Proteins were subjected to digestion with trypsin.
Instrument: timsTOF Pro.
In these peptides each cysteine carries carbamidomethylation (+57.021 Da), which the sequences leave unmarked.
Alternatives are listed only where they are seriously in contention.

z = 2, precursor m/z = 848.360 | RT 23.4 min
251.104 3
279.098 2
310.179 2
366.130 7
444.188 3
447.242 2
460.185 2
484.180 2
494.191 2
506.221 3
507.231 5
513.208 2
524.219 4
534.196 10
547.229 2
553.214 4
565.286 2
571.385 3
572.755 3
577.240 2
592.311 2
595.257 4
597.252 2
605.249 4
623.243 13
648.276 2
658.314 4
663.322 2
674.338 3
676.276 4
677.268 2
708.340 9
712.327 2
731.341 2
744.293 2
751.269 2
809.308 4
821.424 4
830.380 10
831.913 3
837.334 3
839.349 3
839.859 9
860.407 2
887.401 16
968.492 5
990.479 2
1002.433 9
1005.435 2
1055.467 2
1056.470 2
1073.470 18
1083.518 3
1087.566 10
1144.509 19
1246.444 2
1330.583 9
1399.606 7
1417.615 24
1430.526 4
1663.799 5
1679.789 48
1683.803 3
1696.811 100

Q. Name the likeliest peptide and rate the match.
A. DYSWAADGGDNPHYK (prob. 99%)

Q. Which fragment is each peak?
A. a2 = 251.104 | b2 = 279.098 | y2 = 310.179 | b3 = 366.130 | internal WAAD = 444.188 | y3 = 447.242 | b4-H2O = 534.196 | y11(2+) = 572.755 | b5 = 623.243 | b6-H2O = 676.276 | b7 = 809.308 | y7 = 830.380 | precursor-H2O(2+) = 839.349 | y8 = 887.401 | y9 = 1002.433 | y10-H2O = 1055.467 | y10-H2O 13C = 1056.470 | y10 = 1073.470 | y11 = 1144.509 | y12 = 1330.583 | y13-H2O = 1399.606 | y13 = 1417.615

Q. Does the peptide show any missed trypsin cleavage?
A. Count: 0.

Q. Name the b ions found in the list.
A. b2, b3, b5 and b7.